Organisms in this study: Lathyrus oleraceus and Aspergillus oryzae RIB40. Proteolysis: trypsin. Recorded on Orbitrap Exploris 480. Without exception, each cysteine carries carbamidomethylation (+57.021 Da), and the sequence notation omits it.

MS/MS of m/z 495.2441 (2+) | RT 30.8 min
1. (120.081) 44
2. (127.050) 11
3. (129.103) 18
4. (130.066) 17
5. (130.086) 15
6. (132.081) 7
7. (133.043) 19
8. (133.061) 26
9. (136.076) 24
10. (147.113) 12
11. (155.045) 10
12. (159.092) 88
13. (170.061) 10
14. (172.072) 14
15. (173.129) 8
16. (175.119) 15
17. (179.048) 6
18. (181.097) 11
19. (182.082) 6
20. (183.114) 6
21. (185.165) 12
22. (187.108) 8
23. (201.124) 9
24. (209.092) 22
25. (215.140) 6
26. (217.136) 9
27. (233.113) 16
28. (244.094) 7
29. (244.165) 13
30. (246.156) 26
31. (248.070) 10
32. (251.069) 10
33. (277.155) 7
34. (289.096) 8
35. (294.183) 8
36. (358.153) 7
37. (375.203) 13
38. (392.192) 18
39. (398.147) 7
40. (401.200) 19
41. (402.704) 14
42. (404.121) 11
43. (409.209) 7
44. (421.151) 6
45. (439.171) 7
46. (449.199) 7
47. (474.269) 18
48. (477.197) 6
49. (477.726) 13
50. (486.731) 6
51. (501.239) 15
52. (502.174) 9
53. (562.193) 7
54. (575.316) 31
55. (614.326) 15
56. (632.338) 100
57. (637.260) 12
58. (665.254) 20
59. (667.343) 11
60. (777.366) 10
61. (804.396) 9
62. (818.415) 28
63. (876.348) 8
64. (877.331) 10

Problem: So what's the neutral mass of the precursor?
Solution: 988.474 Da, obtained as 2 × (m/z − 1.00728).

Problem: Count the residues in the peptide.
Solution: 9 residues long.

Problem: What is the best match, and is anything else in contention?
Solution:
  GNWGTVEAR	0.99

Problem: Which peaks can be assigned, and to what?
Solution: 175.119 y_1, 246.156 y_2, 375.203 y_3, 474.269 y_4, 575.316 y_5, 632.338 y_6, 818.415 y_7, 172.072 b_2, 358.153 b_3, 614.326 y_6-H2O, 401.200 y_7-NH3++, 155.045 b_2-NH3, 398.147 b_4-NH3, 486.731 prec-NH3++, 173.129 int TV-CO, 183.114 int TV-H2O, 201.124 int TV, 159.092 imm. W

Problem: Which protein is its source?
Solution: Aminopeptidase (AO090102000639, Q2U9W4, Aspergillus oryzae), residues 798 to 806.